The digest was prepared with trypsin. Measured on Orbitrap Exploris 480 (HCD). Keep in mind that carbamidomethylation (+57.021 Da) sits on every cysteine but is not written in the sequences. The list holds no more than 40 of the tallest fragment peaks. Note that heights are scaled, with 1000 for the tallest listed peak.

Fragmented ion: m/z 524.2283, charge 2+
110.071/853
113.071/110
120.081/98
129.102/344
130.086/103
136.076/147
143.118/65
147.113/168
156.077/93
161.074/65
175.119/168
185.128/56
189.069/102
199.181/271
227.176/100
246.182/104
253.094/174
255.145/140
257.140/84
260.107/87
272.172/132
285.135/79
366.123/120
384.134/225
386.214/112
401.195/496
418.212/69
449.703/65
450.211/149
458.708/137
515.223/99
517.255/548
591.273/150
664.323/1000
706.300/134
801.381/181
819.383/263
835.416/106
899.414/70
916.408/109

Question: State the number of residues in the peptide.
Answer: Length: 8 residues.

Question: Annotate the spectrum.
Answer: 110.071 (imm H); 120.081 (imm F); 175.119 (y1+); 253.094 (internal-DH); 255.145 (y2-NH3+); 257.140 (internal-HF-CO); 272.172 (y2+); 285.135 (internal-HF); 366.123 (b3-H2O+); 384.134 (b3+); 386.214 (y3+); 401.195 (y6++); 449.703 (y7-H2O++); 458.708 (y7++); 515.223 (parent-H2O++); 517.255 (y4+); 664.323 (y5+); 801.381 (y6+); 916.408 (y7+)

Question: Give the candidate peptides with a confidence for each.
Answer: MDHFMNPR (confidence 0.99)

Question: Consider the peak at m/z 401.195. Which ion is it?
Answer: The signal at m/z 401.195 is annotated y6++: the last 6 residues (HFMNPR), charge 2+.